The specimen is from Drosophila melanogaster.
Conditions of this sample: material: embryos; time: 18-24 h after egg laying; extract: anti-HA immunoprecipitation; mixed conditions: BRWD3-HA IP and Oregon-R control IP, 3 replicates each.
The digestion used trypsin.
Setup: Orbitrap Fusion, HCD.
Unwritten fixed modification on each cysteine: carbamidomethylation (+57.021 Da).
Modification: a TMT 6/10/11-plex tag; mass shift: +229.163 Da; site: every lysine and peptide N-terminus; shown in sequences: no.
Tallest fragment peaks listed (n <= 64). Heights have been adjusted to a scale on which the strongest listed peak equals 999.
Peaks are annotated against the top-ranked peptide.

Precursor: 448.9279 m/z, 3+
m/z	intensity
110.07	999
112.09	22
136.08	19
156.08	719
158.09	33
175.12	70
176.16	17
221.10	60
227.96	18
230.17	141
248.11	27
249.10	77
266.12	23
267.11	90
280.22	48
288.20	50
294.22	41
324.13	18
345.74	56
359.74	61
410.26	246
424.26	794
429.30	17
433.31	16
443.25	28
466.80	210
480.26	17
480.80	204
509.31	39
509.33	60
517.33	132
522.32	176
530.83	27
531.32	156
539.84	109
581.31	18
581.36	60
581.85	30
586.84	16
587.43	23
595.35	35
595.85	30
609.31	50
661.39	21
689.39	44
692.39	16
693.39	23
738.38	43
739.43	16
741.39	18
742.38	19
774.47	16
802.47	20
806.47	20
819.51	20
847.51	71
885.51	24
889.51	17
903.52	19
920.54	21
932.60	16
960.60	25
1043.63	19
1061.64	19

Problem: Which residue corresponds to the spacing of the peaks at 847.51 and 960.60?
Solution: Peak-to-peak difference 113.09; matches leucine or isoleucine (L/I), residue mass 113.08.

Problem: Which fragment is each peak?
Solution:
m/z 110.07: Imm-H
m/z 156.08: y1
m/z 230.17: intact tag
m/z 266.12: y2-H2O
m/z 267.11: y2-NH3
m/z 294.22: b1^2
m/z 359.74: b2^2
m/z 424.26: b3^2
m/z 443.25: parent-NH3^3
m/z 480.80: b4^2
m/z 522.32: b5-H2O^2
m/z 531.32: b5^2
m/z 586.84: b6-NH3^2
m/z 587.43: b1
m/z 595.35: b6^2
m/z 819.51: a3
m/z 847.51: b3
m/z 932.60: a4
m/z 960.60: b4
m/z 1043.63: b5-H2O
m/z 1061.64: b5

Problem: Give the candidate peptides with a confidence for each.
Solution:
* KMEITQH: 0.95

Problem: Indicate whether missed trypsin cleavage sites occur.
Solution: The sequence shows 1: after K1.

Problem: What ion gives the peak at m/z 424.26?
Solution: m/z 424.26 is identified as b3^2, representing the first 3 residues (KME), charge 2+.